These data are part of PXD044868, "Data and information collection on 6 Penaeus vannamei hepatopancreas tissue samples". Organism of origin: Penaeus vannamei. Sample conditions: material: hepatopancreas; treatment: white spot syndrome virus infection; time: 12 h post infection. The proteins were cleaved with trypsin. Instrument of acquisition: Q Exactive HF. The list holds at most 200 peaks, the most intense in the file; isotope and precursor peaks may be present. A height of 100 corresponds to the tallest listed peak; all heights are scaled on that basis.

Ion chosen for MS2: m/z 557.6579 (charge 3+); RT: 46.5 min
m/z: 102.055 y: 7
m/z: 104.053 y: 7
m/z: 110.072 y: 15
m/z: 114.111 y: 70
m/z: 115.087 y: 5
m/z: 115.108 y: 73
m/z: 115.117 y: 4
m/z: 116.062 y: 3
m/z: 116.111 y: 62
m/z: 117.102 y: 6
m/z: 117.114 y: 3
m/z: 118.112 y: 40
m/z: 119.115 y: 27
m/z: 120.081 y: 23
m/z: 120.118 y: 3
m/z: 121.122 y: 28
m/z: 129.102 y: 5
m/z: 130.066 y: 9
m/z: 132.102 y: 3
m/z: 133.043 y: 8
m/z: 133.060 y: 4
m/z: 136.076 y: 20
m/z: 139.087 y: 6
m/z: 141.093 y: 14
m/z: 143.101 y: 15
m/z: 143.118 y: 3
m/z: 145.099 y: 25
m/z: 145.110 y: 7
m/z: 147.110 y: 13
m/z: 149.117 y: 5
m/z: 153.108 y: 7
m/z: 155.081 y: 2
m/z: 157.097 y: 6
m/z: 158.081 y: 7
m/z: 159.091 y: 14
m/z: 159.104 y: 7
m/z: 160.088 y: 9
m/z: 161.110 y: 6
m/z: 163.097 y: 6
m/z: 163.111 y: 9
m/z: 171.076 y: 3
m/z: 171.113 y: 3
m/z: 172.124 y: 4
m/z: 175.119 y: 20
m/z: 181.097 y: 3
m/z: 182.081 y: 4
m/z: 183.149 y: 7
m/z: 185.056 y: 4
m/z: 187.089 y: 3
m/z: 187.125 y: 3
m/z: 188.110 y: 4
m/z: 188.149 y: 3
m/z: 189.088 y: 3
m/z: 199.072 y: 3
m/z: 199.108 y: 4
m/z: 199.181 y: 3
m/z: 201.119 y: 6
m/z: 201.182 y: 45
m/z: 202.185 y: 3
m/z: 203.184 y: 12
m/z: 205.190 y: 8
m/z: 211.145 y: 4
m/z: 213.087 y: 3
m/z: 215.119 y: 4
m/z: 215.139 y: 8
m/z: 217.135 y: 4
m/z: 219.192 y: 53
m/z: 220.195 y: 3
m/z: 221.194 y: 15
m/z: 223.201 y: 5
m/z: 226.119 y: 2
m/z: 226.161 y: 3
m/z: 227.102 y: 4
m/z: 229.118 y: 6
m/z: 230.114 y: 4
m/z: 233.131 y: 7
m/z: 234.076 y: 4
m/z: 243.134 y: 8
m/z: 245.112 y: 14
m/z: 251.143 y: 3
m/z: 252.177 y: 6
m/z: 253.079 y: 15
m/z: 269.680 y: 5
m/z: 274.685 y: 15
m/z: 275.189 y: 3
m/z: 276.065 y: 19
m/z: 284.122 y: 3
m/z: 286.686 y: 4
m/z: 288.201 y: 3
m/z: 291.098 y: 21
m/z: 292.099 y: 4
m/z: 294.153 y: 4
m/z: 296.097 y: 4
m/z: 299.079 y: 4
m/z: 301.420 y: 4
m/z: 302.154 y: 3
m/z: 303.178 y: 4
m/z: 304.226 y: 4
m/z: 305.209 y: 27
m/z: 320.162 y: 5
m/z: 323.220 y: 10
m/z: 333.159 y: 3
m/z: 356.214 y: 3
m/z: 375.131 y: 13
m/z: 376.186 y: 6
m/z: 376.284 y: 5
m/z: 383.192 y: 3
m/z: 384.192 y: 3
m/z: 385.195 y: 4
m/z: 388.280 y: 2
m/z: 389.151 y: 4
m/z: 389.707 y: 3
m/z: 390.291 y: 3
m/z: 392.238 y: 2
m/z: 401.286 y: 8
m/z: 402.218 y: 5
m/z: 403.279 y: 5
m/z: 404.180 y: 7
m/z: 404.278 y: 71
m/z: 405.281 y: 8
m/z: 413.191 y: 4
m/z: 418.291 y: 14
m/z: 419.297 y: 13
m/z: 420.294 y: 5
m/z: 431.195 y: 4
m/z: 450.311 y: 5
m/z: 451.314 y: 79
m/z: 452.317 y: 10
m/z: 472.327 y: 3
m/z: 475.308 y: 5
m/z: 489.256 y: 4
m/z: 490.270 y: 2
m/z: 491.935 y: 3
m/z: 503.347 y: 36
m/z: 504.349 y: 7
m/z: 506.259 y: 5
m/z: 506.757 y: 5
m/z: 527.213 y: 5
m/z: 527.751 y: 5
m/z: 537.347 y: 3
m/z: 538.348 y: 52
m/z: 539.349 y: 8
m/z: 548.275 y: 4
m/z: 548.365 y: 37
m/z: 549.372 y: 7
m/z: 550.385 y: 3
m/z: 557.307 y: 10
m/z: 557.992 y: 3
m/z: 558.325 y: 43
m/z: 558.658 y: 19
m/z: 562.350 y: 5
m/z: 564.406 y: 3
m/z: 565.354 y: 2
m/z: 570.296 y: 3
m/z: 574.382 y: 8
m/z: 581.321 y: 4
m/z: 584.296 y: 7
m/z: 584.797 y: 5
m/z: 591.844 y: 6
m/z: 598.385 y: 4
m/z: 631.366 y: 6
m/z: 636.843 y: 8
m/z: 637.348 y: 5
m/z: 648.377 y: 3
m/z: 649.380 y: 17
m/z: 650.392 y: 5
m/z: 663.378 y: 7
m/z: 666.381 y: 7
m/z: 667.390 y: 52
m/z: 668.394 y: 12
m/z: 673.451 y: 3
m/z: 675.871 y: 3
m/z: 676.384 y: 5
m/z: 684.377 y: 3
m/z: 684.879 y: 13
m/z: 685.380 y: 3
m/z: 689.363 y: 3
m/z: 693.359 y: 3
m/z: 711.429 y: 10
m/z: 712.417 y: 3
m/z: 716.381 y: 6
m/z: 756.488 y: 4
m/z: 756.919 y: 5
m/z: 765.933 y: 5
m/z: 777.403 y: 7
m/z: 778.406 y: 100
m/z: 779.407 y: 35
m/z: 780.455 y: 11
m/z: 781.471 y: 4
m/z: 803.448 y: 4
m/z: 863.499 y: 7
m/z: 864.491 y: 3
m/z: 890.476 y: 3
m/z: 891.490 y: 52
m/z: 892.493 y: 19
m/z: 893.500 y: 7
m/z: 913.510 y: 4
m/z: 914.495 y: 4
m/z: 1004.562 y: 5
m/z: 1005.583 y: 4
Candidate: [+304.2054]-VVC[+57.0215]DLIESK[+304.2054]
Probability: 99%
Modified residues: an iTRAQ 8-plex tag on the N-terminus, carbamidomethylation on C3 and an iTRAQ 8-plex tag on K9 | Formula: C59[13C]14H127N17[15N]2O22S | Theoretical neutral mass: 1669.9534 Da | Mass error: -0.9 ppm | Bonds covered: 8 of 8 | Source protein: Amoeboid myosin I (C7M84_009606, A0A423T694) | Organism: Penaeus vannamei
Annotated peaks: 102.055 = imm E | 114.111 = reporter | 115.108 = reporter | 115.117 = reporter | 116.111 = reporter | 117.102 = reporter | 117.114 = reporter | 118.112 = reporter | 119.115 = reporter | 120.118 = reporter | 121.122 = reporter | 133.043 = imm C(cam) | 226.161 = y_1++ | 269.680 = y_2++ | 356.214 = internal LIE | 375.131 = internal VC[+57.0215]D | 376.284 = a_1 | 389.151 = internal C[+57.0215]DL | 404.278 = b_1 | 405.281 = b_1 13C | 451.314 = y_1 | 452.317 = y_1 13C | 503.347 = b_2 | 504.349 = b_2 13C | 538.348 = y_2 | 539.349 = y_2 13C | 649.380 = y_3-H2O | 663.378 = b_3 | 667.390 = y_3 | 668.394 = y_3 13C | 778.406 = b_4 | 779.407 = b_4 13C | 891.490 = b_5 | 892.493 = b_5 13C | 893.500 = b_5 13C2 | 1004.562 = b_6